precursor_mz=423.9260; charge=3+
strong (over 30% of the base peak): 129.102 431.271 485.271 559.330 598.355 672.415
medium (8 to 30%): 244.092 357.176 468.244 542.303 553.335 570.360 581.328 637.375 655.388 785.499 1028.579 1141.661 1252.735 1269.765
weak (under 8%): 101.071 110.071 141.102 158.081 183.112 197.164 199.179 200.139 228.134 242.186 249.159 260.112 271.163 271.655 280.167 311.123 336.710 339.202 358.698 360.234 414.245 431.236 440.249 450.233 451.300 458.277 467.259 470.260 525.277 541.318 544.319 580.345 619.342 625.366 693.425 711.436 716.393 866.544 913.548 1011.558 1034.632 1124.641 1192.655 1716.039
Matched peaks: 101.07 Q immonium, 129.10 y1-H2O, 200.14 internal LN-CO, 228.13 internal LN, 242.19 b2, 244.09 internal NE, 271.66 y5-NH3(2+), 280.17 y5(2+), 336.71 y6(2+), 339.20 b3-NH3, 357.18 internal LNE, 360.23 y3, 414.25 y4-NH3, 431.27 y4, 467.26 b4-H2O, 468.24 b4-NH3, 470.26 internal LNEI, 485.27 b4, 542.30 y5-NH3, 553.34 b10-H2O(2+), 559.33 y5, 570.36 a5, 580.35 b5-H2O, 581.33 b5-NH3, 598.36 b5, 655.39 y6-NH3, 672.42 y6, 693.43 b6-H2O, 711.44 b6, 785.50 y7, 1011.56 y9-NH3, 1028.58 y9, 1124.64 y10-NH3, 1141.66 y10, 1269.77 p
Candidate: KLNEILQARGK [secure, 99%]
Mods: none; Calculated mass: 1268.7565 Da; Error: -0.2 ppm; Intensity explained: 81%; Cleavages seen: 7 of 10; Neutral mass: 1268.756 Da

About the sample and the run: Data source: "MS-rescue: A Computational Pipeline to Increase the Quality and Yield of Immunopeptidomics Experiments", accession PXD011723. The sample under study is from Homo sapiens. No protease step here; the peptides were measured undigested. Acquisition was done on Orbitrap Fusion Lumos.